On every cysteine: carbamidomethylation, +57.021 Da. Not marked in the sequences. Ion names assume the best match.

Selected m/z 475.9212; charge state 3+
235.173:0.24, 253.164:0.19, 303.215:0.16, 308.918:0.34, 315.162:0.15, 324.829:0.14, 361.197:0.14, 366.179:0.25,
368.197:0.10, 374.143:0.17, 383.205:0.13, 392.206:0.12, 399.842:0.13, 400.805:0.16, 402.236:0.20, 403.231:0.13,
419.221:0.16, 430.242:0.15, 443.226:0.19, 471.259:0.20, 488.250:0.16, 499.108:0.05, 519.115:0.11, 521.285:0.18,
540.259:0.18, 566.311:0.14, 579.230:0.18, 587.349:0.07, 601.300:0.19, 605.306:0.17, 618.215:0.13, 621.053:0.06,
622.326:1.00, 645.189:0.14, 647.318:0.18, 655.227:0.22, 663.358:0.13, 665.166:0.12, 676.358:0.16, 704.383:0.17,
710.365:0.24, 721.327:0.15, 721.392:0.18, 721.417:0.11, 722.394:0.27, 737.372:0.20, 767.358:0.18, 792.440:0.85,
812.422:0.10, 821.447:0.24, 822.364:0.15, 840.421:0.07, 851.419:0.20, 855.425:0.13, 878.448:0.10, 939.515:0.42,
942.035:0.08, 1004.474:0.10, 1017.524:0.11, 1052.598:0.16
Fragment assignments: 303.215 y2+, 361.197 y6++, 605.306 y5-NH3+, 622.326 y5+, 704.383 y6-NH3+, 721.392 y6+, 792.440 y7+, 939.515 y8+, 1052.598 y9+
Sequences that fit:
1) TANSLFAVGFDKR: 99%
Elemental formula: C64H100N18O19
Calculated mass: 1424.7412 Da
Precursor mass error: +0.4 ppm
Intensity explained: 29%
Cleavages seen: 6 of 12
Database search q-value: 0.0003
From protein: Probable oxidoreductase (CCNA_00403, A0A0H3C6R5)
Location: 196-208
Species: Caulobacter vibrioides
Residues the ladder does not order: T1-S4, G9-D11, K12-R13

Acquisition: The sample is from Caulobacter vibrioides NA1000. Enzymatic digestion was performed using trypsin. Source instrument: timsTOF Pro.